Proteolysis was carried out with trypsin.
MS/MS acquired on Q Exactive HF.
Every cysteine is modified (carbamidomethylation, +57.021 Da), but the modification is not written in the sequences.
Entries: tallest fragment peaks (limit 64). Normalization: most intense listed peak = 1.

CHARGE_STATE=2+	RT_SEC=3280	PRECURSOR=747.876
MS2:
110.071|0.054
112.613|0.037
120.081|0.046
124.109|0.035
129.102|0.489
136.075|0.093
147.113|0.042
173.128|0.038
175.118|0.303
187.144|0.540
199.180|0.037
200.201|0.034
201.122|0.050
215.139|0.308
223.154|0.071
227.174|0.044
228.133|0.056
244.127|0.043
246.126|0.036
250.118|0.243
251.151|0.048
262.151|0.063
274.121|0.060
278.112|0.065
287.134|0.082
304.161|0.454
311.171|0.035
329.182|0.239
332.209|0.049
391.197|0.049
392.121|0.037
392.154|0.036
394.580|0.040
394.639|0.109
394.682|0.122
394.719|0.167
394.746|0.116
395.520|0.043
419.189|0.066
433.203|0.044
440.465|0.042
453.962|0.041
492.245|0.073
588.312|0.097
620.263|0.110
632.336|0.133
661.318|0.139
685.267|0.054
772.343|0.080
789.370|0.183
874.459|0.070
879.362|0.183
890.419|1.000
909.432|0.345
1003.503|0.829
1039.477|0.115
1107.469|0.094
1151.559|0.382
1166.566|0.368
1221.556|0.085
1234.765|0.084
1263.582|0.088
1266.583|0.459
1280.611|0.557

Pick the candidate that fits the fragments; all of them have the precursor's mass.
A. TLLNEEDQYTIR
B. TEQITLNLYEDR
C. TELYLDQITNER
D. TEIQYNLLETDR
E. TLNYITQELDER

Answer E: TLNYITQELDER. b and y ions with a match: 3 for A, 2 for B, 4 for C, 3 for D and 12 for E.

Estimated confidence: very strong
Fragment annotation:
- Y immonium, 136.075
- y(1), 175.118
- a(2), 187.144
- b(2), 215.139
- int. LN, 228.133
- int. NY-CO, 250.118
- int. NY, 278.112
- y(2)-NH3, 287.134
- y(2), 304.161
- b(3)-H2O, 311.171
- b(3), 329.182
- int. LNY, 391.197
- y(3), 419.189
- b(4), 492.245
- y(5), 661.318
- y(6)-NH3, 772.343
- y(6), 789.370
- y(7), 890.419
- y(8), 1003.503
- y(9), 1166.566
- y(10)-NH3, 1263.582
- y(10), 1280.611
Probably co-isolated: VKDLETFLDEER (2+, m/z 747.38): y(3) 433.203, y(7) 909.432, y(9) 1151.559, y(10) 1266.583